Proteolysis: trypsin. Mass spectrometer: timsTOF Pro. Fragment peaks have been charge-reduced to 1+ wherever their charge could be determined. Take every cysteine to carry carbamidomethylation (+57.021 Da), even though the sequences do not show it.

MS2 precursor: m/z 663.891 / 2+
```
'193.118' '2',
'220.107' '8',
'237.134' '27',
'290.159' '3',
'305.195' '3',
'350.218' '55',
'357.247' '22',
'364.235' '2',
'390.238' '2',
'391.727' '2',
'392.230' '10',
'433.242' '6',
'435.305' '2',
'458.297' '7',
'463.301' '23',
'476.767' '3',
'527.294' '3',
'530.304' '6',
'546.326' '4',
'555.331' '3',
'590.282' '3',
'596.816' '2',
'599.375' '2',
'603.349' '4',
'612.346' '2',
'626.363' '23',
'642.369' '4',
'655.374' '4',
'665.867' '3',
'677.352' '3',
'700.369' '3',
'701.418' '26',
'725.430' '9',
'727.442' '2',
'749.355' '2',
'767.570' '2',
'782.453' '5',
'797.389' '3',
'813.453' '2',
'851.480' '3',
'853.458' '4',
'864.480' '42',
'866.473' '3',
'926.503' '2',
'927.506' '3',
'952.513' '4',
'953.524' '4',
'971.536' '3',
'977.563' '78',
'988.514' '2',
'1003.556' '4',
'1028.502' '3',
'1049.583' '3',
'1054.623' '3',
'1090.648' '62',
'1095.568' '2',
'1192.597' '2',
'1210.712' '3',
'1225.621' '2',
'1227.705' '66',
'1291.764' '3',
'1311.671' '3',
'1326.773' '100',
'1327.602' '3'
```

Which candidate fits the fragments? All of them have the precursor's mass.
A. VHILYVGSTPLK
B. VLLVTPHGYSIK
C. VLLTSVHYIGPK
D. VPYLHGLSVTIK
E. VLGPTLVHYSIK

A fits best. b and y ions with a match: 14 for A, 1 for B, 2 for C, 1 for D and 1 for E.

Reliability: near certain
Peak assignments: y(3) = 357.247 | y(4) = 458.297 | y(7) = 701.418 | y(8) = 864.480 | y(9) = 977.563 | y(10) = 1090.648 | y(11) = 1227.705 | b(2) = 237.134 | b(3) = 350.218 | b(4) = 463.301 | b(5) = 626.363 | b(6) = 725.430 | b(7) = 782.453 | b(7)++ = 391.727 | b(8)-H2O = 851.480 | b(9)-H2O = 952.513 | b(9)-H2O++ = 476.767 | b(10)-H2O = 1049.583 | a(4) = 435.305 | prec-NH3++ = 655.374 | prec = 1326.773 | int(HIL) = 364.235 | int(ILY) = 390.238 | int(LYVG) = 433.242 | int(HILY) = 527.294 | b(9)-H2O isotope = 953.524